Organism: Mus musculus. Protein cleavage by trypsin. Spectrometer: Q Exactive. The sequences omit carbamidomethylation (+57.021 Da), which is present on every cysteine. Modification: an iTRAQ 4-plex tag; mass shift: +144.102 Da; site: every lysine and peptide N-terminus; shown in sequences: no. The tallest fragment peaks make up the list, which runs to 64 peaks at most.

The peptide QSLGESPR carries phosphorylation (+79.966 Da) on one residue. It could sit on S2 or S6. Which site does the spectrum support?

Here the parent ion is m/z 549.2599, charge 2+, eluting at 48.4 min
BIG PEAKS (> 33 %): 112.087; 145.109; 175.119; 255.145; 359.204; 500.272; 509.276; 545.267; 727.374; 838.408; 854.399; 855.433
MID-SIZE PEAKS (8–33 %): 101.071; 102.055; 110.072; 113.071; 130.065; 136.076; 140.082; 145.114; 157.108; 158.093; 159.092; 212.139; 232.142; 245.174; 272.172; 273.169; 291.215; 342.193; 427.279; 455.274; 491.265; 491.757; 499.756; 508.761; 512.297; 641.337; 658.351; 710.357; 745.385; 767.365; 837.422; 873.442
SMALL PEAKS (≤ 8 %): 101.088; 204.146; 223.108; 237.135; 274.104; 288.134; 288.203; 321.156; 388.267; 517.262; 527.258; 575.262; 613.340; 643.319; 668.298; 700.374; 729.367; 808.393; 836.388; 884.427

On the basis of y3 at 359.204, y5 at 545.267 and y6 at 658.351, the site that fits is S2, not S6. S2 is the site: QS[Phospho]LGESPR.

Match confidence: confident, 99%
Fragment annotation:
101.071: immonium Q
102.055: immonium E
112.087: immonium R-NH3
145.109: cleaved tag
157.108: y1-H2O
158.093: y1-NH3
175.119: y1
245.174: a1
255.145: y2-NH3
272.172: y2
273.169: b1
274.104: int(GES)
342.193: b2-H3PO4
359.204: y3
455.274: b3-H3PO4
500.272: prec-H3PO4(2+)
512.297: b4-H3PO4
527.258: y5-H2O
545.267: y5
641.337: b5-H3PO4
658.351: y6
727.374: y7-H3PO4